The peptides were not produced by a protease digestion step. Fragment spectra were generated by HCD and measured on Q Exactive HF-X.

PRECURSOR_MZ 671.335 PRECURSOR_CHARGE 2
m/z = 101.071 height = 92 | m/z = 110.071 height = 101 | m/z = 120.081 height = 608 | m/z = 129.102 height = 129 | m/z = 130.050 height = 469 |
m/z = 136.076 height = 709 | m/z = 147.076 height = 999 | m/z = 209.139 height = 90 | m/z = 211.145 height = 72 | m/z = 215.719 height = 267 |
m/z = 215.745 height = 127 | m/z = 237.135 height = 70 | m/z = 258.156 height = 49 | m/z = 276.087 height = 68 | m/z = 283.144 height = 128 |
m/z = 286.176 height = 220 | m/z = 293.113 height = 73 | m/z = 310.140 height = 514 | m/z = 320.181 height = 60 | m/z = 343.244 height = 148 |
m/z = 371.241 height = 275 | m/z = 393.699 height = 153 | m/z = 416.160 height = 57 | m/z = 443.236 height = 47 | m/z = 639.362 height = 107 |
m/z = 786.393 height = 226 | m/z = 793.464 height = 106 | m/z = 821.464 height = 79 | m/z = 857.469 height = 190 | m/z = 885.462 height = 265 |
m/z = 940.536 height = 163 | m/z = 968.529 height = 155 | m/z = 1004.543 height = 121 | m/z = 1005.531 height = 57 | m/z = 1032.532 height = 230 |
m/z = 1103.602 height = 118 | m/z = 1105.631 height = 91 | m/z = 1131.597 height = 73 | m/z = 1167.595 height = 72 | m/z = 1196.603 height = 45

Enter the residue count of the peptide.
Number of residues: 11.

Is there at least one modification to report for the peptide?
Yes, the peptide has oxidation on M7.

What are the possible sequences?
RTIPNGM(+15.99)VFYQ (0.99)

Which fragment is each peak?
m/z 147.076: y1
m/z 136.076: imm(Y)
m/z 120.081: imm(F)
m/z 310.140: y2
m/z 130.050: y1-NH3
m/z 371.241: b3
m/z 885.462: b8
m/z 1032.532: b9
m/z 786.393: b7
m/z 857.469: a8
m/z 968.529: b9-CH4SO
m/z 393.699: b7++
m/z 343.244: a3
m/z 639.362: b6
m/z 101.071: imm(Q)
m/z 821.464: b8-CH4SO
m/z 293.113: y2-NH3
m/z 1131.597: b10-CH4SO
m/z 211.145: int(IP)
m/z 320.181: b6++
m/z 416.160: int(PNGM(+15.99))
m/z 258.156: b2
m/z 443.236: b8++

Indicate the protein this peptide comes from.
Uncharacterized protein (HERILL_LOCUS5158, A0A7R8YS20), residues 20 to 30.

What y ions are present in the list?
y1 and y2.